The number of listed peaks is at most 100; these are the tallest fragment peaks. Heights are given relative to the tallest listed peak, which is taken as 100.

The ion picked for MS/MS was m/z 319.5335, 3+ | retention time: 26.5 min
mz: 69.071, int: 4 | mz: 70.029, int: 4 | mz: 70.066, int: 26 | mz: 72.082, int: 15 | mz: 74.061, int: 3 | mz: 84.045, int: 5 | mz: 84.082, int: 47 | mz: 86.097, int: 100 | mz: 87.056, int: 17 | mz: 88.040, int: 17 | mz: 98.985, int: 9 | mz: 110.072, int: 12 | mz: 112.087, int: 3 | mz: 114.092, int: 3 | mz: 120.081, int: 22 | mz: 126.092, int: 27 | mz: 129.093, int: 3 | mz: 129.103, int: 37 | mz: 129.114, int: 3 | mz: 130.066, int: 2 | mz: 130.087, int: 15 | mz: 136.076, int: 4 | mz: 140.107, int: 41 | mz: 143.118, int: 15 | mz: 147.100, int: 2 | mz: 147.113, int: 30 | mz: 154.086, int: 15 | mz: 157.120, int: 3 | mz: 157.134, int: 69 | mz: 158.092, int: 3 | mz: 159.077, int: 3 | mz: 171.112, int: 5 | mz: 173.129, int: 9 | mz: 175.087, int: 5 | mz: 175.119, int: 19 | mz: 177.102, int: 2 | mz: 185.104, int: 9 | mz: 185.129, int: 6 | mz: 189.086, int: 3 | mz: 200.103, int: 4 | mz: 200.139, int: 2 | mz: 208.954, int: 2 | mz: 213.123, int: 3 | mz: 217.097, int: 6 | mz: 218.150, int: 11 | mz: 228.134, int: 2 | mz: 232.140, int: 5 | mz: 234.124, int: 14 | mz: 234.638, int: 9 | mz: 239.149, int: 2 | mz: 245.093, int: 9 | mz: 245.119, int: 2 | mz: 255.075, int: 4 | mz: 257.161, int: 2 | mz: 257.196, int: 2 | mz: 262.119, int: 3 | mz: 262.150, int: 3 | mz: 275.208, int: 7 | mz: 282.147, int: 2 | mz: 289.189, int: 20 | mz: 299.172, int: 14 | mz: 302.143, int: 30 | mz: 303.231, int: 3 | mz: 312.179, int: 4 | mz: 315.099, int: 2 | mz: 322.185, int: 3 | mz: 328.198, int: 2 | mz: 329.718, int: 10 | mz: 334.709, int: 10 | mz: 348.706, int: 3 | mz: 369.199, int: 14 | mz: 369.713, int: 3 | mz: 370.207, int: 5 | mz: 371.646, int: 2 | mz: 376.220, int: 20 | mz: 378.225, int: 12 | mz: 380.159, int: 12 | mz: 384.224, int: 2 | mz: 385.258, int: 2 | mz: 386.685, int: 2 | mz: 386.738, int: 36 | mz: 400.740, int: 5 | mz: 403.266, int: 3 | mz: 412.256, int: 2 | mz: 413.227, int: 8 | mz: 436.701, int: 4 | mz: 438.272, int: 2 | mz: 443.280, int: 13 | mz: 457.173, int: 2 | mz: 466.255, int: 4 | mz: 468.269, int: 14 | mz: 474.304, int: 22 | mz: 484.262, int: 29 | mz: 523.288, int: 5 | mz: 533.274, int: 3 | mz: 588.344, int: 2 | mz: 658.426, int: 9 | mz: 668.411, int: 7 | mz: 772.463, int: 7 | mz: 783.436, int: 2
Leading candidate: AINK[Propionyl]AQKK [probable]
Mods: propionylation on K4; Molecular formula: C42H77N13O12; Bonds covered: 7 of 7; Species: Homo sapiens
Ion assignments: y1++ (74.06); imm Q-NH3 (84.05); imm K-NH3 (84.08); imm L/I (86.10); imm N (87.06); y1-H2O+ (129.10); y1-NH3+ (130.09); y1+ (147.11); a2+ (157.13); b2+ (185.13); y2-H2O+ (257.20); y2+ (275.21); b3-NH3+ (282.15); b3+ (299.17); internal-AQK (328.20); y5++ (329.72); internal-NK[Propionyl]A (370.21); y6-NH3++ (378.23); internal-K[Propionyl]AQ (384.22); y3-H2O+ (385.26); y6++ (386.74); y3+ (403.27); internal-INK[Propionyl] (412.26); y7++ (443.28); y4+ (474.30); y5+ (658.43); y6+ (772.46)

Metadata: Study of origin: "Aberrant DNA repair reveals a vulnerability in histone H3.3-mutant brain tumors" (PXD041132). The biological source of the sample is Homo sapiens. Experimental condition: strain: U2OS; material: cells (histone gel bands from total extract). Cleavage enzyme: trypsin. Fragmentation: HCD; instrument: Q Exactive HF.